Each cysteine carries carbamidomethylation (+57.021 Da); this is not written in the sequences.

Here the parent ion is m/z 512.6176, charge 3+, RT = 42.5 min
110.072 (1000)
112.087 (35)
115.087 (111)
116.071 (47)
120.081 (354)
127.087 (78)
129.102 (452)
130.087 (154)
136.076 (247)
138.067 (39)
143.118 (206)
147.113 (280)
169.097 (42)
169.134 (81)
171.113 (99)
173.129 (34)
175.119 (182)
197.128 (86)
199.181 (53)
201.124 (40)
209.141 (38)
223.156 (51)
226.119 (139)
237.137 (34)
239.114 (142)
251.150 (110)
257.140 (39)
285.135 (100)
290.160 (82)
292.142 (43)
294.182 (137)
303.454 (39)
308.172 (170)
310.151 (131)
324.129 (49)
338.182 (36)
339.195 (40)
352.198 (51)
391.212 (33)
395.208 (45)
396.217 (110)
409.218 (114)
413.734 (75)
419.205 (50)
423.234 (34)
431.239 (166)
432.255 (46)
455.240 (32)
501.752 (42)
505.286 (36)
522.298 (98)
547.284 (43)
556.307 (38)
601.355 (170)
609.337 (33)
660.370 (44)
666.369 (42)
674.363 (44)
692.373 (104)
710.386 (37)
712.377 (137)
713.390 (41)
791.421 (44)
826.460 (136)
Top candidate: VATHLSTPQGLHFK
Est. probability: 98%
Formula: C70H110N20O19; Calculated monoisotopic mass: 1534.8256 Da; Precursor mass error: +3.5 ppm; Intensity explained: 73%; Cleavages seen: 9 of 13; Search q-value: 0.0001; From protein: Tenascin R (TNR, A0ABI7WG18); Protein's organism: Felis catus; Residues the ladder does not order: V1-A2, T3-H4, P8-Q9, G10-L11
Peaks accounted for:
110.072 (1000) imm H
112.087 (35) unassigned
115.087 (111) unassigned
116.071 (47) unassigned
120.081 (354) imm F
127.087 (78) unassigned
129.102 (452) y1-H2O
130.087 (154) y1-NH3
136.076 (247) unassigned
138.067 (39) unassigned
143.118 (206) a2
147.113 (280) y1
169.097 (42) unassigned
169.134 (81) unassigned
171.113 (99) b2
173.129 (34) internal LS-CO
175.119 (182) unassigned
197.128 (86) unassigned
199.181 (53) unassigned
201.124 (40) internal LS
209.141 (38) unassigned
223.156 (51) internal HL-CO
226.119 (139) internal PQ
237.137 (34) unassigned
239.114 (142) internal TH
251.150 (110) internal HL
257.140 (39) internal HF-CO
285.135 (100) internal HF
290.160 (82) unassigned
292.142 (43) internal ATH-H2O
294.182 (137) y2
303.454 (39) unassigned
308.172 (170) internal GLH
310.151 (131) internal ATH
324.129 (49) unassigned
338.182 (36) internal HLS
339.195 (40) unassigned
352.198 (51) internal THL
391.212 (33) b4-H2O
395.208 (45) unassigned
396.217 (110) unassigned
409.218 (114) b4
413.734 (75) y7^2
419.205 (50) unassigned
423.234 (34) internal ATHL
431.239 (166) y3
432.255 (46) unassigned
455.240 (32) internal GLHF
501.752 (42) unassigned
505.286 (36) unassigned
522.298 (98) b5
547.284 (43) unassigned
556.307 (38) unassigned
601.355 (170) y5
609.337 (33) b6
660.370 (44) unassigned
666.369 (42) unassigned
674.363 (44) y12-H2O^2
692.373 (104) b7-H2O
710.386 (37) b7
712.377 (137) y6-NH3
713.390 (41) unassigned
791.421 (44) unassigned
826.460 (136) y7

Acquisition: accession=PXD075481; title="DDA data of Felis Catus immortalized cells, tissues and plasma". This one is from Felis catus. Conditions of this sample: material: brain tissue; health: healthy. Peptides were produced with trypsin as the protease. Setup: Q Exactive HF, HCD.